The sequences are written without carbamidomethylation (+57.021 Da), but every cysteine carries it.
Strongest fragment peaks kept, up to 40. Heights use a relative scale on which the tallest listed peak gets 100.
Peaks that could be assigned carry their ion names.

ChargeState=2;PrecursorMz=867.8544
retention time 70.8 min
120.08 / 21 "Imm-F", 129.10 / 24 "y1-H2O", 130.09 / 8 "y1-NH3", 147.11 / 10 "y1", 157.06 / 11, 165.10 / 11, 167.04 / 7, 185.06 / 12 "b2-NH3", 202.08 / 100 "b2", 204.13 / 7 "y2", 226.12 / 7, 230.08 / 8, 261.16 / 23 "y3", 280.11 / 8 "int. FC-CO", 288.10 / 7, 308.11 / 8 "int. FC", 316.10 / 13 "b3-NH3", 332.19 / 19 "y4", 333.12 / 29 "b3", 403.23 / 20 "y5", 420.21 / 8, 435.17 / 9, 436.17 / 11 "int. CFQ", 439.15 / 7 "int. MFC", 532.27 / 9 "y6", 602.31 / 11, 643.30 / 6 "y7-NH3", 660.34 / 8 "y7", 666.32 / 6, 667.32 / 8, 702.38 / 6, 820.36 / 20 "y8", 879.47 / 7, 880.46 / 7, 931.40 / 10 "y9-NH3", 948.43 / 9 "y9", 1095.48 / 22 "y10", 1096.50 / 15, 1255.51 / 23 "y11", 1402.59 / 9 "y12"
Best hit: SNMFCFQCQEAAGGK, probability 99%
Modified residues: only the fixed ones | Calculated mass: 1733.6960 Da | Bond coverage: 13 of 14 | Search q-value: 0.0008 | Observed mass: 1733.694 Da

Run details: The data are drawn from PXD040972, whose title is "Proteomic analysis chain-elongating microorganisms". Sample details: organism: Clostridium kluyveri-dominated enrichment culture; material: cell pellet; medium: mineral medium. The proteins were cleaved with trypsin. Fragment spectra were generated by HCD and measured on Q Exactive.